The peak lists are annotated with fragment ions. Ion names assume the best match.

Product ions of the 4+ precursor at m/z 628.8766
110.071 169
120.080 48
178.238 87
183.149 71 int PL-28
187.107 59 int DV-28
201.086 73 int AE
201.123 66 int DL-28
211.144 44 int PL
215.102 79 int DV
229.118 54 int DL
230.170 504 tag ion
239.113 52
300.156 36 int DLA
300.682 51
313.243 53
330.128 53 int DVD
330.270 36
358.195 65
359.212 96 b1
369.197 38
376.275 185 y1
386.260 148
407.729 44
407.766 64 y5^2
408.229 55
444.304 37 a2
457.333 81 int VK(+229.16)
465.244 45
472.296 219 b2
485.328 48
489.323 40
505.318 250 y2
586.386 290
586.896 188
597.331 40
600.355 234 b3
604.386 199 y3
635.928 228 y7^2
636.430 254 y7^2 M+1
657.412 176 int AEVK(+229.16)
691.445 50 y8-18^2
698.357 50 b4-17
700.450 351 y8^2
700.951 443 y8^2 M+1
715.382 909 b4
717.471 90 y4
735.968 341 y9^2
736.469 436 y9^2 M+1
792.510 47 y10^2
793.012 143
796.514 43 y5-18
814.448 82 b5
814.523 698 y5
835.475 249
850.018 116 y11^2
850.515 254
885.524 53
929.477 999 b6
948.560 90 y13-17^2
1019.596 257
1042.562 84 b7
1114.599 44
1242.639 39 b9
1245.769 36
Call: (+229.16)-ELQDVDLAEVK(+229.16)PLVEK(+229.16) 99%
Mods: a TMT 6/10/11-plex tag on the N-terminus, a TMT 6/10/11-plex tag on K11 and a TMT 6/10/11-plex tag on K16
Elemental formula: C105[13C]12H197N22[15N]3O34
Error: +0.2 ppm

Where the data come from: Biological source: Felis catus. The sample: material: kidney medulla. Cleaved with trypsin. Instrument | Orbitrap Fusion Lumos.